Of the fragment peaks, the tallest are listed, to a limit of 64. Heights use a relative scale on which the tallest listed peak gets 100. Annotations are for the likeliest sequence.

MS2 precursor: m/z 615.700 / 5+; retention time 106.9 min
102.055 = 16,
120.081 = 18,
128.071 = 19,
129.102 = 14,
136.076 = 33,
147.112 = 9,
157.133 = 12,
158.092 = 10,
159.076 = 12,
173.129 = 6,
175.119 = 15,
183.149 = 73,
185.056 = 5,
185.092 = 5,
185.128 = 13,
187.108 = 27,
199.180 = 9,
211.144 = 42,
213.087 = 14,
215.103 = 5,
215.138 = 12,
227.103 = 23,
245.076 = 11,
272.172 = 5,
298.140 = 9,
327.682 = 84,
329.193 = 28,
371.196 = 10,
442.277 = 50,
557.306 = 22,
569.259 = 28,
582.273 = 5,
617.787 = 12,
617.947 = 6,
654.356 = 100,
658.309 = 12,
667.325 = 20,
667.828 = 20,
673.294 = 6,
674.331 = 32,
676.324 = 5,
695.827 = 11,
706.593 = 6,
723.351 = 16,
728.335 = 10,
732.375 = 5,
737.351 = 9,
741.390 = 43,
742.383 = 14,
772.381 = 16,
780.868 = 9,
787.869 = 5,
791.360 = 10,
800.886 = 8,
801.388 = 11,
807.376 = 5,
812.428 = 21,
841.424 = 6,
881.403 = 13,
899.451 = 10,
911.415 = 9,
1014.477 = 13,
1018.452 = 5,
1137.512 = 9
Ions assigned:
- 102.055: Imm-E
- 158.092: y1-NH3
- 159.076: int GT
- 175.119: y1
- 183.149: a2
- 185.092: int SP
- 211.144: b2
- 213.087: int PD
- 227.103: int PE
- 272.172: y2
- 298.140: int PEA
- 327.682: y6++
- 329.193: y3
- 371.196: y7++
- 442.277: y4
- 557.306: y5
- 654.356: y6
- 674.331: b12++
- 741.390: y7
- 807.376: y17-NH3++
- 812.428: y8
- 899.451: y9
- 1014.477: y10
Top candidate: PIPEAEEAQRPEPVGTSSNADSASPDLGPR
ID confidence: 90%
Close rivals: none in contention
Formula: C128H204N38O50; Cleavages seen: 12 of 29; Protein: Epidermal growth factor receptor kinase substrate 8-like protein 1 (EPS8L1, Q8TE68); Location: 216-245; Organism: Homo sapiens; Neutral mass: 3073.464 Da; Residues whose order the peaks leave open: P1-I2, P3-E12, P13-A20

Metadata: Species sampled: Homo sapiens. Conditions of this sample: material: colorectal tissue, microdissected cells (FFPE); clinical group: cancer. The protease here was trypsin. Fragmentation = HCD.